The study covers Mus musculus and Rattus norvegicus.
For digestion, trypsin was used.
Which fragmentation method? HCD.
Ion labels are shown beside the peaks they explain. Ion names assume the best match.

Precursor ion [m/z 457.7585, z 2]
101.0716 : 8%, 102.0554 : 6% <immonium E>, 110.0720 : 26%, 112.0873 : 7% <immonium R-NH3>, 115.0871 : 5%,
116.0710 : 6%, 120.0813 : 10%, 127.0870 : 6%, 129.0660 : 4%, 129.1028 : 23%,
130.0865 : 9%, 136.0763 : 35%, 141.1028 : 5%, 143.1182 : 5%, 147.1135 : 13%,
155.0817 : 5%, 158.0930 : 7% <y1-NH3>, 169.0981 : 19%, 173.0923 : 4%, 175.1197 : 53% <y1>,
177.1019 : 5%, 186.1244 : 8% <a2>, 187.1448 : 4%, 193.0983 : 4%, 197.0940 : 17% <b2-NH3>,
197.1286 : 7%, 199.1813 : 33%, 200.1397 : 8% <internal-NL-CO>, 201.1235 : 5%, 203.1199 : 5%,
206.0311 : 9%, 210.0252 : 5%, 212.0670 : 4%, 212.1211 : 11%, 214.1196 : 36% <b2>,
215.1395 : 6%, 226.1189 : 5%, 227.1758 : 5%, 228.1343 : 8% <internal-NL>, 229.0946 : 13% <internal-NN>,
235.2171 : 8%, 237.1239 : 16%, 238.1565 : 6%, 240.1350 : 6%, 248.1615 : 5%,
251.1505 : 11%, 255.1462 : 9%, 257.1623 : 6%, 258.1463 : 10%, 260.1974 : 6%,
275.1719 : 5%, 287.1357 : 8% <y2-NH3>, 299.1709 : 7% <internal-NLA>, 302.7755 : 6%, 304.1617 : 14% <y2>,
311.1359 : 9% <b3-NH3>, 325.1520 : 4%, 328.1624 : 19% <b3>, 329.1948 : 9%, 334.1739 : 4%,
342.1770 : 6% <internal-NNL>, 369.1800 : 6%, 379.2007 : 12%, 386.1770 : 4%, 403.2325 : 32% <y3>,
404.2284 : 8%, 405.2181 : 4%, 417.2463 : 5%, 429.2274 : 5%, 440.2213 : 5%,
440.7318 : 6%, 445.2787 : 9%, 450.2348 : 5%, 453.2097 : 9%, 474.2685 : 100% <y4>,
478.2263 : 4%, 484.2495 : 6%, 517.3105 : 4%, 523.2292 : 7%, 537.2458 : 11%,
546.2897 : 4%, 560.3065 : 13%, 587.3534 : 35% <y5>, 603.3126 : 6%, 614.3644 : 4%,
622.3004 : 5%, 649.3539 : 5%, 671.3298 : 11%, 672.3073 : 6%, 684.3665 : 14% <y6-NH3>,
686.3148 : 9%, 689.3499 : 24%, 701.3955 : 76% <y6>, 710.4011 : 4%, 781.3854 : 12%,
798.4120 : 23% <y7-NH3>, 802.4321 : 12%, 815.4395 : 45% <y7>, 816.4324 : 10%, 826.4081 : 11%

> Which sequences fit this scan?
VNNLAVER
Estimated probability: 99%
Other candidates: none

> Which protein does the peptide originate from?
BMP/retinoic acid-inducible neural-specific protein 3 (Brinp3, Q499E0, Mus musculus), residues 86 to 93 (not unique: other genes encoding it, 1).

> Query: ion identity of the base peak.
Ion: y4. m/z: 474.2685. Corresponds to the last 4 residues (AVER), charge 1+.